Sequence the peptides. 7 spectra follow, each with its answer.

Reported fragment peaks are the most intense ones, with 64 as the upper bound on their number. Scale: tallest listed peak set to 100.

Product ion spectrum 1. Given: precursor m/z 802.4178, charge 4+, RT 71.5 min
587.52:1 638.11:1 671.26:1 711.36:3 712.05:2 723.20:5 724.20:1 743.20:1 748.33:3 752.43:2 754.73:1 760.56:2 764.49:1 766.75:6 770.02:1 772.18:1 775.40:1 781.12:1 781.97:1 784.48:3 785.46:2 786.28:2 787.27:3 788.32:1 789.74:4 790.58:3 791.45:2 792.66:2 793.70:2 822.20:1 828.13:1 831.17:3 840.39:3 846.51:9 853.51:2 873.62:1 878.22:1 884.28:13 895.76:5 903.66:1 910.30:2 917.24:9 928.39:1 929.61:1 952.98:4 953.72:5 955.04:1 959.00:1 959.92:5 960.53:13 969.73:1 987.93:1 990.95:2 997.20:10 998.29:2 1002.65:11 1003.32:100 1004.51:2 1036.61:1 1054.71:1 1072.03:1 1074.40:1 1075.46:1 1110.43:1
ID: EEEAVIIEM[Oxidation]NQAVTLTFALRYLNFFTK - good
Precursor mass error: +1.6 ppm | Neutral mass: 3205.642 Da
Peak labels: 784.48: b7, 785.46: b7 isotope, 846.51: y21+++, 884.28: y22+++, 917.24: y23+++ or y15++, 952.98: y16++, 1003.32: b18++

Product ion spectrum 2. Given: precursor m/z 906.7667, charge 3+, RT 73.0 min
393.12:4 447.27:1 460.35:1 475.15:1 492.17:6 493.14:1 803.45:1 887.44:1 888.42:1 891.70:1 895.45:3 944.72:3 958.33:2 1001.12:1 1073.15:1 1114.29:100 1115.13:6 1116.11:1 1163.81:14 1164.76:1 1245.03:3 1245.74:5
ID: DNYVPEISYIDQHDIIEVDPDTK - good
Precursor mass error: +2.7 ppm | Neutral mass: 2717.278 Da
Peak labels: 393.12: b3, 492.17: b4, 493.14: b4 isotope, 944.72: y16++, 1114.29: y19++, 1163.81: y20++, 1245.03: y21++

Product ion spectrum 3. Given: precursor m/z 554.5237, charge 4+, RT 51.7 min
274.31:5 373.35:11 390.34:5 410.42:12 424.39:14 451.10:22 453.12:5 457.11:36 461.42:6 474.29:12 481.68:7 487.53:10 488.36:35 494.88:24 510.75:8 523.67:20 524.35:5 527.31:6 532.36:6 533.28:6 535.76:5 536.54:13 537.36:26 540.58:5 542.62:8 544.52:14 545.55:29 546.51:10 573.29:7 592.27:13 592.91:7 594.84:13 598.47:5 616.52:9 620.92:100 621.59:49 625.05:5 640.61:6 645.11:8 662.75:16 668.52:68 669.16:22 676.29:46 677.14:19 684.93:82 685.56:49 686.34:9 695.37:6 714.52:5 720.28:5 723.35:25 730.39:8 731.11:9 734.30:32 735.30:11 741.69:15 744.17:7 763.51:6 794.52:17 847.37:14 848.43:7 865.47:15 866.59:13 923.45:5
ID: VIKDFMIQGGDFDKADGSGSK - good
Precursor mass error: +1.4 ppm | Neutral mass: 2214.066 Da
Peak labels: 424.39: b7++, 457.11: y14+++, 488.36: b8++, 545.55: b10++, 592.27: y12++, 620.92: y13++, 668.52: y19+++, 676.29: b12++, 684.93: y14++, 734.30: b6, 735.30: b6 isotope, 741.69: y15++, 847.37: b7, 848.43: b7 isotope

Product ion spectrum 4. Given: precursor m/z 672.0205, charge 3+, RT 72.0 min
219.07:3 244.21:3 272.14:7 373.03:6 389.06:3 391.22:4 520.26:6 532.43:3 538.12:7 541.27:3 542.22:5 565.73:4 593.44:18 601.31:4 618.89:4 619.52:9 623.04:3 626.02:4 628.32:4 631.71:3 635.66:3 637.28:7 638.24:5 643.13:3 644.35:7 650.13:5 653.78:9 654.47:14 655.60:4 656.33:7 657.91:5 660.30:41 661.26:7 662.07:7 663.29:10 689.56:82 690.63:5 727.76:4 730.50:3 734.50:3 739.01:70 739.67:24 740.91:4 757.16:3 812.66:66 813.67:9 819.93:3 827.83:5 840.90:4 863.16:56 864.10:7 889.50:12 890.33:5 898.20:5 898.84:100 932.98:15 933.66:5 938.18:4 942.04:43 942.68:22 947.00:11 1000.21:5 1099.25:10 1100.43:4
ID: MSATFVGNTTAIQELFKR - good
Precursor mass error: +2.1 ppm | Neutral mass: 2013.040 Da
Peak labels: 219.07: b2, 272.14: b3-H2O, 391.22: b4, 520.26: b5-H2O, 538.12: b5, 541.27: b11++, 593.44: y16-H2O+++, 637.28: b6, 689.56: y12++, 739.01: y13++, 812.66: y14++, 863.16: y15++, 889.50: y16-H2O++, 898.84: y16++, 932.98: y17-H2O++, 942.04: y17++

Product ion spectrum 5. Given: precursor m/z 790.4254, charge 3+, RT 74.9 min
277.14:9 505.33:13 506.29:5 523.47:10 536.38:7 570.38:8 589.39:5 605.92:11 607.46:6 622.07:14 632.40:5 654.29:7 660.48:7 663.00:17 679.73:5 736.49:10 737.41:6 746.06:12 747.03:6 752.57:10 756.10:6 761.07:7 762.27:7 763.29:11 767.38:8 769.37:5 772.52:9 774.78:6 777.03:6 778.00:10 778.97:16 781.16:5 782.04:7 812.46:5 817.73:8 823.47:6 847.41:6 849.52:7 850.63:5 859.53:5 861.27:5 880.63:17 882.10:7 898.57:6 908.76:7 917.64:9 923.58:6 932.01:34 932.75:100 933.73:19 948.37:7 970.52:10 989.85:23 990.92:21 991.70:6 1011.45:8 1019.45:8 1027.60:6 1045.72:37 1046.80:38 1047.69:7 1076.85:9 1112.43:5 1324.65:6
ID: KGNLEDQIIQANPVLEAFGNAK - good
Precursor mass error: +6.6 ppm | Neutral mass: 2368.254 Da
Peak labels: 523.47: y10++, 536.38: y5, 570.38: b10++, 589.39: y6-H2O, 605.92: b11++, 607.46: y6, 663.00: b12++, 736.49: y7, 737.41: y7 isotope, 761.07: b14++, 767.38: b7-H2O, 817.73: b15++, 849.52: y8, 850.63: y8 isotope, 880.63: b8-H2O, 882.10: b16++, 898.57: b8, 917.64: b17++, 1011.45: b9 or b19-NH3++, 1027.60: y10-H2O, 1045.72: y10, 1076.85: b20++, 1324.65: b12

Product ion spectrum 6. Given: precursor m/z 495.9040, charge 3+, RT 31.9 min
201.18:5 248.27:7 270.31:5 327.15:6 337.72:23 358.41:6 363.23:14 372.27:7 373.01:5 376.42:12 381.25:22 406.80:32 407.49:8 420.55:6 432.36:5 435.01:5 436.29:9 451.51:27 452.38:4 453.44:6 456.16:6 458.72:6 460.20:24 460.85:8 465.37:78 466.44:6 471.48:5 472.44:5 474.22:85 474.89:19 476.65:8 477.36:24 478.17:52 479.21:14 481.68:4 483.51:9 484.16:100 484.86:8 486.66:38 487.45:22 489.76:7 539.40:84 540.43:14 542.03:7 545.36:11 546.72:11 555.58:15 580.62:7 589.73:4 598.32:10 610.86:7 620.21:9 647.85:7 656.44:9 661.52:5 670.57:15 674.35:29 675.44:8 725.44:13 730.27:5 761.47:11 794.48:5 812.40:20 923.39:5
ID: SRTEAESWYQTK - firm
Precursor mass error: +0.4 ppm | Neutral mass: 1484.690 Da
Peak labels: 248.27: y2, 270.31: y4++, 337.72: b6++, 363.23: y5++, 376.42: y3, 381.25: b7++, 406.80: y6++, 465.37: b8-H2O++, 471.48: y7++, 474.22: b4 or b8++, 539.40: y4, 540.43: y4 isotope, 545.36: b5, 620.21: b10++, 670.57: b11++, 674.35: b6, 675.44: b6 isotope, 725.44: y5, 761.47: b7, 794.48: y6-H2O, 812.40: y6

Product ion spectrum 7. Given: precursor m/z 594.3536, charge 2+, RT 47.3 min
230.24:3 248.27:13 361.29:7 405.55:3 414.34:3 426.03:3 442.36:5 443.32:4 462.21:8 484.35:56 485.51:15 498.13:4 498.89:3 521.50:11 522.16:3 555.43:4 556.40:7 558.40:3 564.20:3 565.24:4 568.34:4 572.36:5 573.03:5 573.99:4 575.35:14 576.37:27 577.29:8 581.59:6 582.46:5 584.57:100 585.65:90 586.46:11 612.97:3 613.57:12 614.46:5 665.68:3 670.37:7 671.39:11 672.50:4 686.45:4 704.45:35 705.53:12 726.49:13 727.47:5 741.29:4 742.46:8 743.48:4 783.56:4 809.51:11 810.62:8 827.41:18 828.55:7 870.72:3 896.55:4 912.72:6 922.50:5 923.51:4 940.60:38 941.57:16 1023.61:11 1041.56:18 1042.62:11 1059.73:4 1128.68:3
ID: RVLDELTLTK - good
Precursor mass error: +0.4 ppm | Neutral mass: 1186.693 Da
Peak labels: 230.24: y2-H2O, 248.27: y2, 361.29: y3, 462.21: y4, 484.35: b4, 485.51: b4 isotope, 521.50: b9++, 558.40: y5-NH3, 575.35: y5, 613.57: b5, 614.46: b5 isotope, 686.45: y6-H2O, 704.45: y6, 705.53: y6 isotope, 726.49: b6, 727.47: b6 isotope, 809.51: b7-H2O, 827.41: b7, 828.55: b7 isotope, 922.50: b8-H2O, 940.60: b8, 941.57: b8 isotope, 1023.61: b9-H2O, 1041.56: b9, 1042.62: b9 isotope

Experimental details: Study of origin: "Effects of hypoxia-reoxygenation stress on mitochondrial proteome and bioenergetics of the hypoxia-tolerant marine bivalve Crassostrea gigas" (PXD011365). Sample organism: Magallana gigas. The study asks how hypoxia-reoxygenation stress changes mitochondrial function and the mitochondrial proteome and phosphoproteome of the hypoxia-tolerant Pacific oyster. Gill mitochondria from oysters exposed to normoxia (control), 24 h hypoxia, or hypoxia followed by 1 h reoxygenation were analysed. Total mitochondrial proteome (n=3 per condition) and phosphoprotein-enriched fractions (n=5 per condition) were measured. The sample was digested using trypsin. The spectra were recorded with CID fragmentation. Low-resolution MS/MS; allow 0.5 m/z on fragment masses.